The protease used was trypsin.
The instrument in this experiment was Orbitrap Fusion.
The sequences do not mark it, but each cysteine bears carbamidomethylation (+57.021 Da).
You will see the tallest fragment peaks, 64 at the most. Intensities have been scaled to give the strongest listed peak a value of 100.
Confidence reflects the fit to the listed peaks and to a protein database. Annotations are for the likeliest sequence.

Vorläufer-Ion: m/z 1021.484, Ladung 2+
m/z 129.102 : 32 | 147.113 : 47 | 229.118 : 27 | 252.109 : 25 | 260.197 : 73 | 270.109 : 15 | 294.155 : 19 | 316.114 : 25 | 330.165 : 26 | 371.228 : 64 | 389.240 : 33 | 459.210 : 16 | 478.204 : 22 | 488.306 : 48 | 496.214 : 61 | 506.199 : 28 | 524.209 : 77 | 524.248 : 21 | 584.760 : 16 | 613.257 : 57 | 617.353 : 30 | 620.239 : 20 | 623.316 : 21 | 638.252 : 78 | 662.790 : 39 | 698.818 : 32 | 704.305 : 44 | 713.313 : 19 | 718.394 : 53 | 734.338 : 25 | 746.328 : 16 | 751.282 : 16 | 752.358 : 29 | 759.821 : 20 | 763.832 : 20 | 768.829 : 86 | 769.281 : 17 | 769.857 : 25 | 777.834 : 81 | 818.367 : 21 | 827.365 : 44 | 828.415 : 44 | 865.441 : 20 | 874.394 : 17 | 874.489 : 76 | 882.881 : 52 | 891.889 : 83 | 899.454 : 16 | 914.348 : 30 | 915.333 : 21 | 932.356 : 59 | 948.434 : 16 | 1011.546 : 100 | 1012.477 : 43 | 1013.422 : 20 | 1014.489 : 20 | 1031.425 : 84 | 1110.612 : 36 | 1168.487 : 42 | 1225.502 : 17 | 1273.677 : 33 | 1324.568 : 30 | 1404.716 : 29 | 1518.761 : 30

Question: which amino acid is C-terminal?
K = lysine.

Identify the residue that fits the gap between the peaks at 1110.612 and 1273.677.
Observed 163.065, residue mass 163.063, matched to tyrosine (Y).

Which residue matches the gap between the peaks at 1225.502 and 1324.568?
That is a gap of 99.066, so it matches valine (V) (residue mass 99.068).

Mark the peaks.
y1-H2O	129.102
y1	147.113
int(EV)	229.118
int(HN)	252.109
y2	260.197
int(VHG)	294.155
b3	316.114
int(VTE)	330.165
y3-H2O	371.228
y3	389.240
int(TEVE)	459.210
y4	488.306
a5	496.214
b5-H2O	506.199
b5	524.209
b11(2+)	613.257
y5	617.353
b6-H2O	620.239
b6	638.252
b12(2+)	662.790
b13-H2O(2+)	704.305
b13(2+)	713.313
y6	718.394
b7-H2O	751.282
b14-H2O(2+)	768.829
b14(2+)	777.834
b15-H2O(2+)	818.367
b15(2+)	827.365
y14(2+)	828.415
y8	874.489
b16-H2O(2+)	882.881
b16(2+)	891.889
y16(2+)	899.454
b8-H2O	914.348
b8-NH3	915.333
b8	932.356
b17(2+)	948.434
y9	1011.546
precursor-H2O(2+)	1012.477
b9-H2O	1013.422
b9	1031.425
y10	1110.612
b10	1168.487
b11	1225.502
y11	1273.677
b12	1324.568
y12	1404.716
y13	1518.761

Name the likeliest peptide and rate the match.
EDAAHNMYVHGVTEVEIK
Est. probability: 99%

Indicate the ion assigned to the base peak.
mz=1011.546; ion=y9; description=the last 9 residues (HGVTEVEIK), charge 1+

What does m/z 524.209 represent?
m/z 524.209 represents b5, namely the first 5 residues (EDAAH), charge 1+.

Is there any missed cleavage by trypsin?
None.

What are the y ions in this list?
y1, y2, y3, y4, y5, y6, y8, y9, y10, y11, y12, y13, y14 and y16.